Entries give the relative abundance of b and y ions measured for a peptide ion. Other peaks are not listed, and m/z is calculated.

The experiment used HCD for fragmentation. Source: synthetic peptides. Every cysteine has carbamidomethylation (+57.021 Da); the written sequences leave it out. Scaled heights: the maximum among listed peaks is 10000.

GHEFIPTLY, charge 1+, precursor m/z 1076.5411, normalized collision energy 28
195.088/1100 b2
295.165/200 y2
324.130/2800 b3
471.199/8198 b4
493.266/2100 y4
584.283/10000 b5
606.350/500 y5
681.336/300 b6
782.383/600 b7
895.467/1100 b8

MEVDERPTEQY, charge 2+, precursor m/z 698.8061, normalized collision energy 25
182.081/1600 y1
261.090/10000 b2
310.140/1300 y2
360.159/1500 b3
439.182/200 y3
475.186/800 b4
544.240/600 b9²⁺
568.765/400 y9²⁺
604.228/300 b5
608.269/2100 b10²⁺
633.286/200 y10²⁺
637.283/1600 y5
760.329/2600 b6
793.384/1300 y6
857.382/400 b7
922.427/2500 y7
958.430/800 b8
1037.453/5698 y8
1087.472/4199 b9
1136.522/7402 y9
1215.531/1801 b10
1265.564/1700 y10

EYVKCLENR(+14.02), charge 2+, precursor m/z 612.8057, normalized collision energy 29
189.135/700 y1
293.113/3999 b2
303.178/1600 y2
392.182/700 b3
417.219/5298 y6²⁺
432.220/800 y3
466.753/3999 y7²⁺
545.304/2700 y4
548.284/2100 y8²⁺
680.307/500 b5
705.335/10000 y5
833.430/6499 y6
932.498/2000 y7

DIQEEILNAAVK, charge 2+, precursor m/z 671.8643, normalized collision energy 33
147.113/3613 y1
229.118/5542 b2
246.181/2410 y2
308.195/120 y6²⁺
317.218/2289 y3
357.177/3977 b3
364.737/241 y7²⁺
388.255/2891 y4
486.219/2410 b4
502.298/5903 y5
557.809/844 y10²⁺
614.351/241 y11²⁺
615.262/2048 b5
615.382/10000 y6
728.346/602 b6
728.466/6265 y7
841.430/361 b7
857.509/6865 y8
986.552/8555 y9
1026.510/241 b9
1114.610/3013 y10

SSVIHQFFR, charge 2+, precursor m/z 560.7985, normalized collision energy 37
175.071/1600 b2
175.119/2000 y1
274.140/1600 b3
322.187/800 y2
367.690/5400 y5²⁺
424.232/800 y6²⁺
469.256/2300 y3
473.767/100 y7²⁺
517.283/100 y8²⁺
524.283/300 b5
597.314/6099 y4
652.341/100 b6
734.373/10000 y5
847.457/4700 y6
946.526/1100 y7